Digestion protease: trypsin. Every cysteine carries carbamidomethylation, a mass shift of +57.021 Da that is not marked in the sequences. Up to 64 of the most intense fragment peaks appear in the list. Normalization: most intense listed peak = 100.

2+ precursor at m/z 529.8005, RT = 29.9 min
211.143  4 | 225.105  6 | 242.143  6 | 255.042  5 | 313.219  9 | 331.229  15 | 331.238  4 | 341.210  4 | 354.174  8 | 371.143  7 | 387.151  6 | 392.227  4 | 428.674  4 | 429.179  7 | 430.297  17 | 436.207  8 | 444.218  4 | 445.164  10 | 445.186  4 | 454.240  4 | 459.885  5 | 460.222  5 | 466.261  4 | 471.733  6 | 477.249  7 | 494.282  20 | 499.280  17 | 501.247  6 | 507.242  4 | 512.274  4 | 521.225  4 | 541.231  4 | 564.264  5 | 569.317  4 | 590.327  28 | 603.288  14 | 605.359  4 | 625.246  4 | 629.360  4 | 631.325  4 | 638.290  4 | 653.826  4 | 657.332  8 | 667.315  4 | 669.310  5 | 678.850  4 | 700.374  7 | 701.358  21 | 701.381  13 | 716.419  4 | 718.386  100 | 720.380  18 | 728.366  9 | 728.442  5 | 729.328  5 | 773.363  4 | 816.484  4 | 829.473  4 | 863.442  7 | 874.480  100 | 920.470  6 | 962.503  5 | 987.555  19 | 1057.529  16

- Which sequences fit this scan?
  ALGVQCVIAK
P(correct): 99%

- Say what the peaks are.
  331.229 (y3), 430.297 (y4), 590.327 (y5), 718.386 (y6), 874.480 (y8), 987.555 (y9), 494.282 (y9^2), 242.143 (b3), 341.210 (b4), 728.366 (b7), 313.219 (y3-H2O), 701.358 (y6-NH3), 700.374 (a7), 501.247 (int QCVI)

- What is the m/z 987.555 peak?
  Peak at m/z 987.555, assigned y9: the last 9 residues (LGVQCVIAK), charge 1+.

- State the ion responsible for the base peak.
  That peak, m/z 718.386, is y6: the last 6 residues (QCVIAK), charge 1+.